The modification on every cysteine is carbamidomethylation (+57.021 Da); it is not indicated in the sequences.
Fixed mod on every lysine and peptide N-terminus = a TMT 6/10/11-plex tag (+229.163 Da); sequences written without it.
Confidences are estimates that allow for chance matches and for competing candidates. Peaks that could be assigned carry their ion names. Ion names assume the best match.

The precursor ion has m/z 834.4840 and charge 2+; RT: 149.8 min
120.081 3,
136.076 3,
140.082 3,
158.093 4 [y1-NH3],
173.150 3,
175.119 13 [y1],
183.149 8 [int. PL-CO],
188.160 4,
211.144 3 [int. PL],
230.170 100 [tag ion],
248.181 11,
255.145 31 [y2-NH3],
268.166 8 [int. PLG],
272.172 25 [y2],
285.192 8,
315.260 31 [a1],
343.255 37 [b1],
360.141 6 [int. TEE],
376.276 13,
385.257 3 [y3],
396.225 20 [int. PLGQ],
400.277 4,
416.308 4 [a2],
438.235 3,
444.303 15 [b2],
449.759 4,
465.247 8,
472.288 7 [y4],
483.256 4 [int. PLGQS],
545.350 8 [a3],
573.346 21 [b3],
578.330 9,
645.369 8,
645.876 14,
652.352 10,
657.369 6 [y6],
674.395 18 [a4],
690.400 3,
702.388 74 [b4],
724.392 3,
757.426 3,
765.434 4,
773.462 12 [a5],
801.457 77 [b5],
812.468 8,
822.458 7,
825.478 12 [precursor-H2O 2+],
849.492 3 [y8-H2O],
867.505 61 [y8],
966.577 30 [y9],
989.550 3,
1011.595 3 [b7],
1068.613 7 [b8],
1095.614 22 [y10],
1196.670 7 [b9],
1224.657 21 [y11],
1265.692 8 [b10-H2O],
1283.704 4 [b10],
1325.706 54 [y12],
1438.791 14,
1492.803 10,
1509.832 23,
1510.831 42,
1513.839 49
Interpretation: LTEEVPLGQSIPR - 99%
Modified residues: only the fixed ones
Elemental formula: C71[13C]4H127N18[15N]O23
Precursor error: +4.7 ppm
Share of listed intensity explained: 73%
Protein: E3 ubiquitin-protein ligase RNF31 (RNF31, Q96EP0)
Protein positions: 1057-1069

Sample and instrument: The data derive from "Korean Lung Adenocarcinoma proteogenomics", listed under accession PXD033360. Material from Homo sapiens was analysed. Sample conditions: material: lung tissue; clinical group: never-smoker lung adenocarcinoma without EGFR or ALK alteration; extract: tryptic peptides, high-pH reversed-phase fraction, global proteome; fraction: 13. Protein digestion was performed with trypsin. MS/MS on Q Exactive, fragmentation by HCD.